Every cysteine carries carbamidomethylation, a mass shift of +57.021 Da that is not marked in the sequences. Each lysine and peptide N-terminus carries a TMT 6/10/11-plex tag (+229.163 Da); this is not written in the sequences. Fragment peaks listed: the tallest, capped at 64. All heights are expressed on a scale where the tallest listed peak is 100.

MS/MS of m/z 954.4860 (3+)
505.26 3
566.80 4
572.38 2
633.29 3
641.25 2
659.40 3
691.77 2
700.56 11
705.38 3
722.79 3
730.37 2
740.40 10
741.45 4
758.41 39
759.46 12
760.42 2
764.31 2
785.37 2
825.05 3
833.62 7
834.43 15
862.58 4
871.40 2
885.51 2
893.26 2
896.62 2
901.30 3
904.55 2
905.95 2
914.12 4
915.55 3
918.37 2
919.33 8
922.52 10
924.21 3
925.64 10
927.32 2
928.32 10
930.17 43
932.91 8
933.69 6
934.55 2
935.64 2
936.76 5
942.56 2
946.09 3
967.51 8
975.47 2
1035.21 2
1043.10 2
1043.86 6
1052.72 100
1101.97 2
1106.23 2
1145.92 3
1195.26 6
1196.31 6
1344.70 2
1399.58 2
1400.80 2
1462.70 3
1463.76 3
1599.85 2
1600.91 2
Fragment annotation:
* 505.26 = y5
* 633.29 = y7
* 764.31 = y8
* 922.52 = y10
* 566.80 = y12 2+
* 1399.58 = y15
* 700.56 = y15 2+
* 862.58 = y19 2+
* 919.33 = y20 2+
* 967.51 = y21 2+
* 1052.72 = y23 2+
* 1101.97 = y24 2+
* 572.38 = b3
* 659.40 = b4
* 758.41 = b5
* 928.32 = b7
* 1462.70 = b13
* 914.12 = b17 2+
* 740.40 = b5-H2O
* 759.46 = b5 isotope
* 1463.76 = b13 isotope
Peptide matches:
* QTISVP[+15.9949]GPP[+15.9949]GPP[+15.9949]GPP[+15.9949]GPP[+15.9949]GTMGASSGVR [0.65]
Neutral mass: 2860.436 Da

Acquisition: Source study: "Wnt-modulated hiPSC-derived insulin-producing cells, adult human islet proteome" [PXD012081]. The sample derives from Homo sapiens. Sample conditions: run type: fraction series; material: hiPSC-derived pancreatic endocrine cells and adult pancreatic islets (mixed in TMT pool); extract: basic pH reversed-phase peptide fraction. Digestion enzyme: trypsin. Mass spectrometer Orbitrap Fusion, fragmentation CID. Fragment masses are of low resolution, good to about 0.5 m/z.